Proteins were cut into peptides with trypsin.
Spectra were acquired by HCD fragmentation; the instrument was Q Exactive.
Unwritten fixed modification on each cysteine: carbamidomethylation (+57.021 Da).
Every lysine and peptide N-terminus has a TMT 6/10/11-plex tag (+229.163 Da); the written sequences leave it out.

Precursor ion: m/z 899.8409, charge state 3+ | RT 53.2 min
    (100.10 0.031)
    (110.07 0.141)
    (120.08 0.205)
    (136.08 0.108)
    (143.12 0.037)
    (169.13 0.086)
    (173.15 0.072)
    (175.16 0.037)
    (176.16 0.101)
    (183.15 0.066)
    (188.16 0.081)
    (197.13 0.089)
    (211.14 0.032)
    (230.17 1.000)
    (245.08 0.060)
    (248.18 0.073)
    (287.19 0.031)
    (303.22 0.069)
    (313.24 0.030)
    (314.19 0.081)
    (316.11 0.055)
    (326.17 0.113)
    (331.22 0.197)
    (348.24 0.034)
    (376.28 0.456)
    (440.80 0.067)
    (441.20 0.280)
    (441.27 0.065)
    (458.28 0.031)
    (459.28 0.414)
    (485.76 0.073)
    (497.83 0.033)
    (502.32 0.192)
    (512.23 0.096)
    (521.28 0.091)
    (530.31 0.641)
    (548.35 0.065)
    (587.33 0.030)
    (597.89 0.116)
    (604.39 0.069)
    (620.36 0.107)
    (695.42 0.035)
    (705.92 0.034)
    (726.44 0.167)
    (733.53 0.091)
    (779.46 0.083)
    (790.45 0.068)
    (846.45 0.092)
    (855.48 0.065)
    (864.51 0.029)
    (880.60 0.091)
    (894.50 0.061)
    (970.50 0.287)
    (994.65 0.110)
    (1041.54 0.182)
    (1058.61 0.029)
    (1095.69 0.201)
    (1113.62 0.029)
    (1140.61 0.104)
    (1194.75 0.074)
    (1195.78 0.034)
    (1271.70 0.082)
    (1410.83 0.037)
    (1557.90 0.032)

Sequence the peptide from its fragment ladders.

At charge 3+, a precursor m/z of 899.8409 gives a neutral mass of 2696.501 Da.

y fragments, read from the C-terminus, starting with one water and one proton (19.018):
y1 376.28: +357.26 = K(+229.16)
y2 733.53: +357.25 = K(+229.16)
y3 880.60: +147.07 = F
y4 994.65: +114.05 = N
y5 1095.69: +101.04 = T
y6 1194.75: +99.06 = V
y8 1410.83: +216.08 = possibly D + T, or E + S
y9 1557.90: +147.07 = F
The last y ion falls 1139.61 short of MH+, which corresponds to a gap that this step does not resolve

b series, N-terminal residue first, counted from a proton (1.007):
b1 331.22: +330.21 = T with the terminal +229.16
b2 459.28: +128.06 = Q
b3 530.31: +71.03 = A
b5 726.44: +196.13 = possibly P + V
b6 855.48: +129.04 = E
b7 970.50: +115.02 = D
b8 1041.54: +71.04 = A
b9 1140.61: +99.07 = V

Combined: TQA<gap 196.13>EDAVF<gap 216.08>VTNFKK. These steps give only the mass of each gap.

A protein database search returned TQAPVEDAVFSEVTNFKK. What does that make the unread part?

196.13: PV, 196.121 by calculation
216.08: SE, 216.075 by calculation
The peptide's calculated mass is 2696.499 Da.

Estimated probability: 99%
Fragment matches:
- 120.08: Imm-F
- 169.13: internal-PV-CO
- 197.13: internal-PV
- 230.17: tag ion
- 245.08: internal-ED
- 303.22: a1
- 316.11: internal-EDA
- 326.17: internal-PVE
- 331.22: b1
- 376.28: y1
- 440.80: y3++
- 441.20: internal-PVED
- 441.27: b2-H2O
- 459.28: b2
- 497.83: y4++
- 502.32: a3
- 512.23: internal-PVEDA
- 530.31: b3
- 548.35: y5++
- 597.89: y6++
- 705.92: y8++
- 726.44: b5
- 733.53: y2
- 779.46: y9++
- 855.48: b6
- 864.51: y11++
- 880.60: y3
- 970.50: b7
- 994.65: y4
- 1041.54: b8
- 1095.69: y5
- 1140.61: b9
- 1194.75: y6
- 1410.83: y8
- 1557.90: y9